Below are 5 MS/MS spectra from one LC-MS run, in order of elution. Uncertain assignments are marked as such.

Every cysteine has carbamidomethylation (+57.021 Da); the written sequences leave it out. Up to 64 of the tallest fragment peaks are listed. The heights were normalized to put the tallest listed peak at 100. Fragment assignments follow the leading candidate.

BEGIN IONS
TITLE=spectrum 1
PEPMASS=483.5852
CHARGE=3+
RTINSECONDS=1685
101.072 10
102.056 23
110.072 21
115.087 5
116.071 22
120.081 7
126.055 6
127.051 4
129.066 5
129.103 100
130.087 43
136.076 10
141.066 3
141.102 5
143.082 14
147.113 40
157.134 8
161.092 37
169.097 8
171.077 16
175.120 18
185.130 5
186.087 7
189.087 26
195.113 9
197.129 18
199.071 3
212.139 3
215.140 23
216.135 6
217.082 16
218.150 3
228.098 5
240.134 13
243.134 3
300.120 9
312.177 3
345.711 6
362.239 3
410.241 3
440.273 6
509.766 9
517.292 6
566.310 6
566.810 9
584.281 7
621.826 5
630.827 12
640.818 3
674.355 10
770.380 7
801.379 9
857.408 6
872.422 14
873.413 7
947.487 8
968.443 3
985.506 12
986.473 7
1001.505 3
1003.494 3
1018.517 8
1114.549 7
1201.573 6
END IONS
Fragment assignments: 147.113 is y1 +K; 362.239 is y3 +SK; 947.487 is y8; 1018.517 is y9 +A; 509.766 is y9 2+; 566.310 is y10 2+ +L; 630.827 is y11 2+ +E; 674.355 is y12 2+ +S; 189.087 is b2 +TS; 129.103 is y1-H2O; 130.087 is y1-NH3; 1001.505 is y9-NH3; 621.826 is y11-H2O 2+; 171.077 is b2-H2O; 300.120 is b3-H2O; 161.092 is a2; 102.056 is imm E
Proposed peptide: TSELANARDESKK (confident)
Modified residues: none; Bonds covered: 7 of 12

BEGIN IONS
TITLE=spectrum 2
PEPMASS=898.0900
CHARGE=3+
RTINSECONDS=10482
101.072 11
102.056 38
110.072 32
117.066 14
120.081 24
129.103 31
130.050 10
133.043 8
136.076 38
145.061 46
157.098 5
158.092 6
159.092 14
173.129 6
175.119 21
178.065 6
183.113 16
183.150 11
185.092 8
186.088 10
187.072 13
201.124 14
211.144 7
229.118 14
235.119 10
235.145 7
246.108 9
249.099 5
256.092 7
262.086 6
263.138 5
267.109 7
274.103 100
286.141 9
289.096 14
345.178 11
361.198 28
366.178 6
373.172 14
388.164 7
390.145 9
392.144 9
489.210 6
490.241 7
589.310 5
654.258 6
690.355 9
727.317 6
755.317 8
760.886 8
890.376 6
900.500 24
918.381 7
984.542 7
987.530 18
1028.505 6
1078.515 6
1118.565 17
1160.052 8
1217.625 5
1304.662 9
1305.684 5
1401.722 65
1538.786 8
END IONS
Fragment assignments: 175.119 is y1 +R; 361.198 is y2 +W; 490.241 is y3 +E; 589.310 is y4 +V; 690.355 is y5 +T; 900.500 is y7 +PL; 987.530 is y8 +S; 1118.565 is y9 +M; 1217.625 is y10 +V; 1304.662 is y11 +S; 1401.722 is y12 +P; 1538.786 is y13 +H; 1078.515 is y18 2+; 1160.052 is y19 2+ +Y; 145.061 is b2 +SG; 274.103 is b3 +E; 373.172 is b4 +V; 158.092 is y1-NH3; 760.886 is y13-H2O 2+; 256.092 is b3-H2O; 117.066 is a2; 246.108 is a3; 345.178 is a4; 157.098 is internal-PS-CO; 173.129 is internal-TV-CO; 183.113 is internal-TV-H2O; 183.150 is internal-PL-CO; 185.092 is internal-PS; 187.072 is internal-GE; 201.124 is internal-TV; 211.144 is internal-PL; 229.118 is internal-EV; 235.119 is internal-HP; 235.145 is internal-VY-CO; 249.099 is internal-EH-H2O; 262.086 is internal-TC; 263.138 is internal-VY; 267.109 is internal-EH; 286.141 is internal-GEV; 289.096 is internal-CQ; 366.178 is internal-VEH; 388.164 is internal-CQV; 390.145 is internal-TCQ; 489.210 is internal-TCQV; 101.072 is imm Q; 102.056 is imm E; 110.072 is imm H; 133.043 is imm C(cam); 136.076 is imm Y; 159.092 is imm W
Proposed peptide: SGEVYTCQVEHPSVMSPLTVEWR at M+1 (fairly confident)
Modified residues: only the fixed ones; Bonds covered: 16 of 22

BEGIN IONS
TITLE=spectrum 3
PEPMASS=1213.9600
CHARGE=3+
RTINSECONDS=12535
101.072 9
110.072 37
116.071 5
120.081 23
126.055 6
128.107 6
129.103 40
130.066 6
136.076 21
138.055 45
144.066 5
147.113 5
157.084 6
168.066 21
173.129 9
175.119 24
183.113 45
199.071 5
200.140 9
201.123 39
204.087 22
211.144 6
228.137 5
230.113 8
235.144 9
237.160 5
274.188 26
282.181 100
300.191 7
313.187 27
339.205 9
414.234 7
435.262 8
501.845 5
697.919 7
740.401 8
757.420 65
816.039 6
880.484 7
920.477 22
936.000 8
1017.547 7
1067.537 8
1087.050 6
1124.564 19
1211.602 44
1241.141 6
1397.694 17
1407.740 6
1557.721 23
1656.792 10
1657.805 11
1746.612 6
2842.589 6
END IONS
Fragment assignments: 175.119 is y1 +R; 274.188 is y2 +V; 757.420 is y7; 920.477 is y8 +Y; 1067.537 is y9 +F; 1124.564 is y10 +G; 1211.602 is y11 +S; 1397.694 is y13 +SV; 1557.721 is y14 +C; 1656.792 is y15 +V; 201.123 is b2 +VT; 300.191 is b3 +V; 740.401 is b13 2+; 183.113 is b2-H2O; 282.181 is b3-H2O; 173.129 is a2; 211.144 is internal-PL; 230.113 is internal-TQ; 313.187 is internal-PSK; 339.205 is internal-QPL; 414.234 is internal-PSKT; 101.072 is imm Q; 110.072 is imm H; 120.081 is imm F; 136.076 is imm Y; 1657.805 is y15 isotope
Proposed peptide: VTVYPSKTQPLQHYNLLVCSVSGFYPGSIEVR at M+1 (leaning); VTVYPSKTQPLQHYN(deam)LLVCSVSGFYPGSIEVR (doubtful)

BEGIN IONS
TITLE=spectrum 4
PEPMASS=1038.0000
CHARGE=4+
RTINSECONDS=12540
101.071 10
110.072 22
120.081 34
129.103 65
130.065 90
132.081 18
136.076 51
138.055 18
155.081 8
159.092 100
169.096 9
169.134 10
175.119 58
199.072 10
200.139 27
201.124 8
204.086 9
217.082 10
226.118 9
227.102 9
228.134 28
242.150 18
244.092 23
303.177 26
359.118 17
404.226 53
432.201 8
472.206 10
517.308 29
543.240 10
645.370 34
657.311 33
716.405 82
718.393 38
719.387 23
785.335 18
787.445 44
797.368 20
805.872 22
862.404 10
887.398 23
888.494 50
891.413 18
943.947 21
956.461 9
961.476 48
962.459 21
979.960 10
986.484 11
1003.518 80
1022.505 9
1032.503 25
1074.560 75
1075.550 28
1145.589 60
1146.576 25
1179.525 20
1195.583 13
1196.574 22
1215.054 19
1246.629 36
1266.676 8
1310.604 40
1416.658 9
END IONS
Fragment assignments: 175.119 is y1 +R; 303.177 is y2 +Q; 404.226 is y3 +T; 517.308 is y4 +I; 645.370 is y5 +Q; 716.405 is y6 +A; 787.445 is y7 +A; 888.494 is y8 +T; 1003.518 is y9 +D; 1074.560 is y10 +A; 1145.589 is y11 +A; 1246.629 is y12 +T; 718.393 is b6; 961.476 is b8 +QD; 1032.503 is b9 +A; 1195.583 is b10 +Y; 1310.604 is b11 +D; 805.872 is b14 2+ +GKD; 887.398 is b15 2+ +Y; 943.947 is b16 2+ +I; 1215.054 is b21 2+; 986.484 is y9-NH3; 797.368 is b14-NH3 2+; 199.072 is internal-DT-H2O; 200.139 is internal-LN-CO; 201.124 is internal-LS; 217.082 is internal-DT; 228.134 is internal-LN; 242.150 is internal-QI; 244.092 is internal-DQ; 359.118 is internal-DQD; 472.206 is internal-LNED; 101.071 is imm Q; 136.076 is imm Y; 159.092 is imm W
Proposed peptide: LLRGYDQDAYDGKDYIALNEDLSSWTAADTAAQITQR at M+1 (leaning); LLRGYDQDAYDGKDYIALN(deam)EDLSSWTAADTAAQITQR (doubtful)
The extra dalton could be deamidation or an isotope peak.

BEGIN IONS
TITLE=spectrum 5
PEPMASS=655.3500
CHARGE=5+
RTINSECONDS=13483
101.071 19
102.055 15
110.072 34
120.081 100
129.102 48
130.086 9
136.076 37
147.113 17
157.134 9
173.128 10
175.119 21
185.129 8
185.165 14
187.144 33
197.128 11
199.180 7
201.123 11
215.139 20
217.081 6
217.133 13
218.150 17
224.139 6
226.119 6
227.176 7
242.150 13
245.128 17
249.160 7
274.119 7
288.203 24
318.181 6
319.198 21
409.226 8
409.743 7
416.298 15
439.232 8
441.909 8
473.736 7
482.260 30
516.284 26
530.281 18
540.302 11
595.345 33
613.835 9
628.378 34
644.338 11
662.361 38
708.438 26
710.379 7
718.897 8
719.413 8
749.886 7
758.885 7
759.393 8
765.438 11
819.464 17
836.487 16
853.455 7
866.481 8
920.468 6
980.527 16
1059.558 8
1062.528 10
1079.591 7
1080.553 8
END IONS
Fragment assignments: 175.119 is y1 +R; 288.203 is y2 +L; 416.298 is y3 +K; 628.378 is y5 +PD; 765.438 is y6 +H; 866.481 is y7 +T; 980.527 is y8 +N; 1079.591 is y9 +V; 540.302 is y9 2+; 613.835 is y10 2+ +F; 662.361 is y11 2+ +P; 441.909 is y11 3+; 718.897 is y12 2+ +L; 318.181 is internal-IGF; 102.055 is imm E; 110.072 is imm H; 120.081 is imm F
Proposed peptide: (ac)-ITESGRIGFGSFVDKTVLPFVNTHPDKLR (leaning); ITESGRIGFGSFVDK(ac)TVLPFVNTHPDKLR (doubtful)
Localization is not certain.

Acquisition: The origin of the sample is Homo sapiens. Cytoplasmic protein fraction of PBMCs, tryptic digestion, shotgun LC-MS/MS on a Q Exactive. Experimental condition: material: peripheral blood mononuclear cells; treatment: inflammatory stimulation; extract: cytoplasmic protein fraction; method: Q Exactive, shotgun LC-MS/MS. Fragmented using HCD.